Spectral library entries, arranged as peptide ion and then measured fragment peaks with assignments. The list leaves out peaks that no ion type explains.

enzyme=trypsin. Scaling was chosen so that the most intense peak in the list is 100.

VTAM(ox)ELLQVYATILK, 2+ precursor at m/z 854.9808
- 101.071 -> 21 Imm-Q
- 136.075 -> 100 Imm-Y
- 183.115 -> 21 b2-H2O
- 254.150 -> 23 b3-H2O
- 260.194 -> 19 y2
- 272.163 -> 6 b3
- 320.127 -> 6 internal TAM(ox)
- 373.279 -> 6 y3
- 390.172 -> 10 internal M(ox)EL
- 419.195 -> 8 b4
- 661.315 -> 9 b6
- 708.428 -> 31 y6
- 807.497 -> 27 y7
- 918.546 -> 13 y8-NH3
- 935.559 -> 48 y8
- 1048.641 -> 66 y9
- 1161.725 -> 29 y10
- 1290.764 -> 32 y11
- 1373.795 -> 7 y12-CH4SO
Posterior probability: 0.99